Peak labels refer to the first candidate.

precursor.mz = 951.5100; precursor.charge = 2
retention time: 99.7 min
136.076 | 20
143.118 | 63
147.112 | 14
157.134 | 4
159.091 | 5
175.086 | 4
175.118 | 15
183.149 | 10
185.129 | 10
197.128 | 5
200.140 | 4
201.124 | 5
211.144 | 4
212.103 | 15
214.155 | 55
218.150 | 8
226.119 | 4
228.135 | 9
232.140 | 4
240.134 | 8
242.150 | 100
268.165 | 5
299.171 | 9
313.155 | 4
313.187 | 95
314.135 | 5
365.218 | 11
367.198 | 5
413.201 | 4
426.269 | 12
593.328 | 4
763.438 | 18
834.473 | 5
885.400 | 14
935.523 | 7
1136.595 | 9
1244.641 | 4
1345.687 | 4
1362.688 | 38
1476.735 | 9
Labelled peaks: 147.112 (y1 +K) | 218.150 (y2 +A) | 365.218 (y3 +F) | 593.328 (y5 +DI) | 763.438 (y7 +GL) | 834.473 (y8 +A) | 935.523 (y9 +T) | 1136.595 (y11 +SN) | 1362.688 (y13 +PE) | 1476.735 (y14 +N) | 242.150 (b2 +(+57.02)-LA) | 313.187 (b3 +A) | 426.269 (b4 +L) | 200.140 (y2-H2O) | 201.124 (y2-NH3) | 143.118 (a1) | 214.155 (a2) | 157.134 (AL-CO internal) | 185.129 (AL internal) | 212.103 (NP internal) | 228.135 (LN internal) | 299.171 (ALN internal) | 314.135 (PES internal)
Best match: (+57.02)-LAALNPESNTAGLDIFAK
Assignment confidence: uncertain, 40%
Alternatives: none

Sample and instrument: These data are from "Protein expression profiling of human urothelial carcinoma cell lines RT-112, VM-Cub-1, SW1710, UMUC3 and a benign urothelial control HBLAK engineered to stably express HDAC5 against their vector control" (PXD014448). This sample is of Homo sapiens origin. Recorded for this sample: strain: UM-UC-3; material: cultured cells; genotype: empty vector control; health: urothelial carcinoma; medium: DMEM GlutaMAX with 10% fetal calf serum. Digestion of the proteins employed trypsin. Instrument used: Q Exactive. Fragmentation used: HCD.